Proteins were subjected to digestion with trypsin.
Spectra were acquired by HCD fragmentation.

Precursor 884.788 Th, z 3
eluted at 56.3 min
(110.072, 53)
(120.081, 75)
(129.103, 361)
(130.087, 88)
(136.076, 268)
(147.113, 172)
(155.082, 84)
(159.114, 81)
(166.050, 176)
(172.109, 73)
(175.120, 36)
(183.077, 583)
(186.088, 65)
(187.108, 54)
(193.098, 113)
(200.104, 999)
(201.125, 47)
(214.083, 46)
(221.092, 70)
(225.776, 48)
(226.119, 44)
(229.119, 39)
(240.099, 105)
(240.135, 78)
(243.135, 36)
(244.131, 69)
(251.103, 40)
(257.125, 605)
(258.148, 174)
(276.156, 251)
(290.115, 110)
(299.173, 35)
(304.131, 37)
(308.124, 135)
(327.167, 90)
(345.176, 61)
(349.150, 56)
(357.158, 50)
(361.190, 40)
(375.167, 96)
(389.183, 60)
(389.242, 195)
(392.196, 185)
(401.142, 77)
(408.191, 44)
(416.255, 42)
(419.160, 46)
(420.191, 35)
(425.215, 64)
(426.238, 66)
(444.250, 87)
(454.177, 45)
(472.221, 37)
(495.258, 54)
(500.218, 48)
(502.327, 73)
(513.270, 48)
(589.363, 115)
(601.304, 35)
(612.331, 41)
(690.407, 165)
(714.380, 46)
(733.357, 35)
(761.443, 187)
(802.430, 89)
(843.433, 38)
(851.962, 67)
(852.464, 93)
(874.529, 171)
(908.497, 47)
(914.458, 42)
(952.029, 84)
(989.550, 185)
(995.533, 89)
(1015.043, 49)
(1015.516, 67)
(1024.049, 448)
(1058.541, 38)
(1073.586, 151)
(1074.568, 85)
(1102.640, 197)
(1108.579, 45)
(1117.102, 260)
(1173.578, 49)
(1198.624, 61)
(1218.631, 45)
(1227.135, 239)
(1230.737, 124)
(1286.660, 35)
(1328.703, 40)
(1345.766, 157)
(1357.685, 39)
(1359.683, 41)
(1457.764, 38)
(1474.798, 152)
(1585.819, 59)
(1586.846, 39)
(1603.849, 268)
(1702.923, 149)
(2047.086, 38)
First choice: AQGYSVGSSLVEEDKLDLATSLIEK
Confidence: confident, 99%
Chemical formula: C115H190N28O43
Share of listed intensity explained: 78%
Bonds covered: 23 of 24
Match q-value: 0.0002
Neutral mass: 2651.342 Da
Order not fixed by the main ion series: A1-Q2
Peak labels:
m/z 129.103: y1-H2O
m/z 130.087: y1-NH3
m/z 136.076: imm(Y)
m/z 147.113: y1
m/z 159.114: int. SV-CO
m/z 172.109: a2
m/z 183.077: b2-NH3
m/z 186.088: int. QG
m/z 187.108: int. SV
m/z 193.098: int. GY-CO
m/z 200.104: b2
m/z 201.125: int. SL
m/z 221.092: int. GY
m/z 229.119: int. VE
m/z 240.099: b3-NH3
m/z 243.135: int. IE
m/z 244.131: int. DK
m/z 251.103: int. YS
m/z 257.125: b3
m/z 258.148: y2-H2O
m/z 276.156: y2
m/z 290.115: int. GYS-H2O
m/z 308.124: int. GYS
m/z 345.176: int. GSSL
m/z 349.150: int. QGY
m/z 389.242: y3
m/z 392.196: a4
m/z 420.191: b4
m/z 502.327: y4
m/z 589.363: y5
m/z 690.407: y6
m/z 761.443: y7
m/z 802.430: y14²⁺
m/z 851.962: y15²⁺
m/z 852.464: y15²⁺ M+1
m/z 874.529: y8
m/z 908.497: y16²⁺
m/z 952.029: y17²⁺
m/z 989.550: y9
m/z 995.533: y18²⁺
m/z 1015.043: y19-H2O²⁺
m/z 1024.049: y19²⁺
m/z 1073.586: y20²⁺
m/z 1102.640: y10
m/z 1108.579: y21-NH3²⁺
m/z 1117.102: y21²⁺
m/z 1198.624: y22²⁺
m/z 1218.631: y23-NH3²⁺
m/z 1227.135: y23²⁺
m/z 1230.737: y11
m/z 1345.766: y12
m/z 1457.764: y13-NH3
m/z 1474.798: y13
m/z 1603.849: y14
m/z 1702.923: y15
m/z 2047.086: y19